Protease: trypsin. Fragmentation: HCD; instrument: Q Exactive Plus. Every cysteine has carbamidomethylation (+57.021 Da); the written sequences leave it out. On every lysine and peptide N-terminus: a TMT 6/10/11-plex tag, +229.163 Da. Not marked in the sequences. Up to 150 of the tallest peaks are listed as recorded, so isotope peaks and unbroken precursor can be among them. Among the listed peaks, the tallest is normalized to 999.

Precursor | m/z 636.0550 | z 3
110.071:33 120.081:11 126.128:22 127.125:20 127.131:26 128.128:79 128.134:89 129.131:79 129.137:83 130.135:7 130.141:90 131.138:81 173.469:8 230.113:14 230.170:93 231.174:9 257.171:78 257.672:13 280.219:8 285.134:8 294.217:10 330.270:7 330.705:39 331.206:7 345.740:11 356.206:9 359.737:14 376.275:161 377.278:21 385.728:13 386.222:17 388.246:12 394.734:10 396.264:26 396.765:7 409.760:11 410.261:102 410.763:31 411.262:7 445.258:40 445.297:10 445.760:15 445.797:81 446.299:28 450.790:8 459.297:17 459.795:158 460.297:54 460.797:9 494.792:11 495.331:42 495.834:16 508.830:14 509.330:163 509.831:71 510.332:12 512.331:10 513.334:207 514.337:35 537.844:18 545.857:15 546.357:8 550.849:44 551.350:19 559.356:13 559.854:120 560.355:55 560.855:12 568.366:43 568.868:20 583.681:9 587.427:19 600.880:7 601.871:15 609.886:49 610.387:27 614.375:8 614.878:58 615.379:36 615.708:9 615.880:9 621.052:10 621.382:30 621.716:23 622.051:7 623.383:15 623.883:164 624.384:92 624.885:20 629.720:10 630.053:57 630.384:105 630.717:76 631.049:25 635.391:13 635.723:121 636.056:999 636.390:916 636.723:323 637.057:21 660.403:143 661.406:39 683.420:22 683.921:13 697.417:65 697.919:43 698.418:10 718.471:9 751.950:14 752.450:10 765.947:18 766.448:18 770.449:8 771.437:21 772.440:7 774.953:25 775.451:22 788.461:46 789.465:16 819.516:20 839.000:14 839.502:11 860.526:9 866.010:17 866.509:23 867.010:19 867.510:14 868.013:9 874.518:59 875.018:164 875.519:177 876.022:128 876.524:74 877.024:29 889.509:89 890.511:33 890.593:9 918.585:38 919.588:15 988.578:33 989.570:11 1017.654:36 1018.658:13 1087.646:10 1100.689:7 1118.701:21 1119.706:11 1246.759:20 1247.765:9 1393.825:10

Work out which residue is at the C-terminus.
Lysine (K).

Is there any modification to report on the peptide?
The answer is no.

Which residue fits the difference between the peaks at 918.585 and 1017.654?
The gap amounts to 99.069; the matching residue is valine (V) at residue mass 99.068.

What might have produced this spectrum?
- KMTVVTQFHK (confidence 0.99)

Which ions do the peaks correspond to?
* 636.056 = prec^3
* 636.390 = prec^3+i
* 636.723 = prec^3+2i
* 513.334 = y2
* 623.883 = b7^2
* 509.330 = b5^2
* 376.275 = y1
* 459.795 = b4^2
* 660.403 = y3
* 559.854 = b6^2
* 630.384 = prec-NH3^3
* 410.261 = b3^2
* 230.170 = tag ion
* 624.384 = b7^2+i
* 130.141 = reporter
* 128.134 = reporter
* 889.509 = y5
* 129.137 = reporter
* 131.138 = reporter
* 129.131 = reporter
* 128.128 = reporter
* 257.171 = y2^2
* 630.717 = prec-NH3^3+i
* 509.831 = b5^2+i
* 697.417 = b8^2
* 614.878 = b7-H2O^2
* 630.053 = prec-H2O^3
* 560.355 = b6^2+i
* 460.297 = b4^2+i
* 788.461 = y4
* 550.849 = b6-H2O^2
* 697.919 = b8^2+i
* 445.258 = y5^2
* 661.406 = y3+i
* 330.705 = y3^2
* 918.585 = b4
* 1017.654 = b5
* 615.379 = b7-H2O^2+i
* 514.337 = y2+i
* 988.578 = y6
* 110.071 = immonium H
* 890.511 = y5+i
* 410.763 = b3^2+i
* 127.131 = reporter
* 631.049 = prec-NH3^3+2i
* 126.128 = reporter
* 771.437 = y4-NH3
* 377.278 = y1+i
* 637.057 = prec^3+3i
* 1118.701 = b6
* 624.885 = b7^2+2i
* 127.125 = reporter
* 819.516 = b3
* 1246.759 = b7
* 587.427 = b1
* 551.350 = b6-H2O^2+i
* 765.947 = b9^2
* 766.448 = b9^2+i
* 386.222 = y4-NH3^2
* 789.465 = y4+i
* 445.760 = y5^2+i
* 919.588 = b4+i
* 359.737 = b2^2
* 230.113 = internal TQ
* 1018.658 = b5+i
* 257.672 = y2^2+i
* 560.855 = b6^2+2i
* 510.332 = b5^2+2i
* 494.792 = y6^2
* 1119.706 = b6+i
* 120.081 = immonium F
* 394.734 = y4^2
* 294.217 = b1^2
* 1087.646 = y7
* 1393.825 = b8
* 698.418 = b8^2+2i
* 718.471 = b2
* 615.880 = b7-H2O^2+2i
* 460.797 = b4^2+2i
* 231.174 = tag ion+i
* 890.593 = a4
* 1247.765 = b7+i
* 770.449 = y4-H2O
* 285.134 = internal FH
* 450.790 = b4-H2O^2
* 1100.689 = b6-H2O
* 331.206 = y3^2+i
* 130.135 = reporter
* 772.440 = y4-NH3+i
* 411.262 = b3^2+2i

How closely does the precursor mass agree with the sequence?
The calculated m/z comes out at 636.0566, for an error of -2.5 ppm.